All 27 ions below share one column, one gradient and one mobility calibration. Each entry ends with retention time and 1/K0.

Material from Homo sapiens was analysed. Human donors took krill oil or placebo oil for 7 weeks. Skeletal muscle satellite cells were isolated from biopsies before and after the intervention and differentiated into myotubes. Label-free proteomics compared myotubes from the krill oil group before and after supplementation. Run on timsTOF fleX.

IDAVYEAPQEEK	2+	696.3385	16.9	0.904
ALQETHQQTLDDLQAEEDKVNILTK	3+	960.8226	31.1	0.985
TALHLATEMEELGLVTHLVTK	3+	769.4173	47.5	0.955
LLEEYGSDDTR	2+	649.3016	15.8	0.875
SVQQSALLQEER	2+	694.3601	16.9	0.900
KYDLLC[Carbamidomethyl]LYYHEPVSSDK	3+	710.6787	29.8	0.868
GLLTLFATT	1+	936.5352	54.0	1.275
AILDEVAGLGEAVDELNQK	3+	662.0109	51.5	0.864
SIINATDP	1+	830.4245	21.9	1.210
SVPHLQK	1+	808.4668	7.7	1.185
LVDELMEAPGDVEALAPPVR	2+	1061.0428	46.8	1.108
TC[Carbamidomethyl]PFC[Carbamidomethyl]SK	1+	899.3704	9.2	1.233
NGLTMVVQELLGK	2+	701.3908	55.2	0.894
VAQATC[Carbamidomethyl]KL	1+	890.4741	9.2	1.255
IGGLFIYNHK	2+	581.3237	28.7	0.871
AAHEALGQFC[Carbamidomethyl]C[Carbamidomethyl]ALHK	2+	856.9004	17.9	1.045
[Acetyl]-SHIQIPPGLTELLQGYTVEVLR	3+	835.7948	61.9	1.037
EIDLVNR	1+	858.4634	17.2	1.219
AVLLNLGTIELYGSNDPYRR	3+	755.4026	43.1	0.926
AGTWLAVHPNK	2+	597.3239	16.6	0.861
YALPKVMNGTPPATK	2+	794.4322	23.9	0.978
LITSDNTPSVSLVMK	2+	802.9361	32.1	0.975
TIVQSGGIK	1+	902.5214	11.4	1.268
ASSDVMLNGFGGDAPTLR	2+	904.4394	34.4	1.015
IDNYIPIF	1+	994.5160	51.3	1.275
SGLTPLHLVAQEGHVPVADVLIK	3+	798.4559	41.3	0.938
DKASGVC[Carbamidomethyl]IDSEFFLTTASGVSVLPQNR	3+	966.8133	48.6	0.978